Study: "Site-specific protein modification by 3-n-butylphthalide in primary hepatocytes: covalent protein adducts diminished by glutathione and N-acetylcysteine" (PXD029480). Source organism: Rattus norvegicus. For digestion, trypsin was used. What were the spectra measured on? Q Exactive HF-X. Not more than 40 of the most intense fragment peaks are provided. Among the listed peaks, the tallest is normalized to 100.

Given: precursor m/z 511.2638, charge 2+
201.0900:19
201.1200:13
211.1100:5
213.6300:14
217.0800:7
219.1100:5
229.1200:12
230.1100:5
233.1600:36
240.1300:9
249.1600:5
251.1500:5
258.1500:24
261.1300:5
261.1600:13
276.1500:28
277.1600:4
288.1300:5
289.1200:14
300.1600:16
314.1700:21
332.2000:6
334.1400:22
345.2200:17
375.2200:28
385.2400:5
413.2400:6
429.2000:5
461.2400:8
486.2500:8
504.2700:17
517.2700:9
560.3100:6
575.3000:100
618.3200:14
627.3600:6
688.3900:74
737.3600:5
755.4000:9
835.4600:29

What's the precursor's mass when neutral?
It is 1020.513 Da, since (m/z − 1.00728) × 2 gives that value.

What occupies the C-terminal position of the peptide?
K, that is, lysine.

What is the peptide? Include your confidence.
DAFLAEVEK
Posterior probability: 99%
Alternative assignments: none in contention

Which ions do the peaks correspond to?
int. EV-H2O	211.1100
int. EV	229.1200
y2-H2O	258.1500
int. FL	261.1600
y2	276.1500
int. LAE	314.1700
int. AFL	332.2000
b3	334.1400
y3	375.2200
int. LAEV	413.2400
int. AEVE	429.2000
int. FLAE	461.2400
y4-H2O	486.2500
y4	504.2700
y5	575.3000
y6	688.3900
y7	835.4600